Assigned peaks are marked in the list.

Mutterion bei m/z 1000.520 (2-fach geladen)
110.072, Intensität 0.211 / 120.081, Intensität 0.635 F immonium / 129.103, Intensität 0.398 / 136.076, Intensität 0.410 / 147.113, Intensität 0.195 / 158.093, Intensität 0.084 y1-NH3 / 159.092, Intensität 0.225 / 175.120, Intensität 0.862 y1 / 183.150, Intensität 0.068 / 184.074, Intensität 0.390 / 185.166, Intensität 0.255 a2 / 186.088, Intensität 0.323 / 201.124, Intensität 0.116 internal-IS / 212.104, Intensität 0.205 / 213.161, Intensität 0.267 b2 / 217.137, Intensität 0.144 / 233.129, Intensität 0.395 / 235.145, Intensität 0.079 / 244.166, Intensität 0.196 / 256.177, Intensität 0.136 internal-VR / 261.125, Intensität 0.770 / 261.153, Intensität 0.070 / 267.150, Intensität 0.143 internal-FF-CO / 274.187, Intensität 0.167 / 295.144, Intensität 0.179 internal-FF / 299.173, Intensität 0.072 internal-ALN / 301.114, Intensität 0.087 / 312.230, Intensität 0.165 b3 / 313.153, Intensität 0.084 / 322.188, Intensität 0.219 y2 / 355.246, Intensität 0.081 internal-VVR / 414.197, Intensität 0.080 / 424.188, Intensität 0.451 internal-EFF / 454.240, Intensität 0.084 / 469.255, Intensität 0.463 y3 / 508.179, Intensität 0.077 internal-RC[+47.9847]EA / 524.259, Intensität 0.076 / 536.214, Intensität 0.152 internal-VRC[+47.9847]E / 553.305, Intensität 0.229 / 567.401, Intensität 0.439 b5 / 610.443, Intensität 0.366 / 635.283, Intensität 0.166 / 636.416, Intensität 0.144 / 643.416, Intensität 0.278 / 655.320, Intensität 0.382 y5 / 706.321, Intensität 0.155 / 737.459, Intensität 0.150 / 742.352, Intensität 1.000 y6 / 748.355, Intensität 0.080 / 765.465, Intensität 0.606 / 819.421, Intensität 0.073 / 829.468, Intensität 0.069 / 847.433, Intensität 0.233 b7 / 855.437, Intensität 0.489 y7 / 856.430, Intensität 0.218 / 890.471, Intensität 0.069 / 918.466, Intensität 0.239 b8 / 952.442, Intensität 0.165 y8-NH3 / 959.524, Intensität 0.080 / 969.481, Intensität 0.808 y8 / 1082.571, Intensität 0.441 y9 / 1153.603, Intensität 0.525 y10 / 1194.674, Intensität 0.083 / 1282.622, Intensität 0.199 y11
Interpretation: IVVVRC[+47.9847]EALNISGEFFR
How sure: 0.85
Also possible: anything else 0.15
Elemental formula: C88H142N24O27S | Matched intensity: 56% | Precursor neutral mass: 1999.025 Da | Residues whose order the peaks leave open: I1-V2, V4-R5, G13-E14

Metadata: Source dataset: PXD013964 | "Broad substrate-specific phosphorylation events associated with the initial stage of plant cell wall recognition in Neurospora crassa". Species sampled: Neurospora crassa. The sample: strain: FGSC 2489; genotype: wild type; medium: Vogel's salts, pre-grown on 2% sucrose; treatment: D-xylose; dose: 2 mM; time: 2 minute. Protein digestion was performed with trypsin. Acquisition was done on Q Exactive.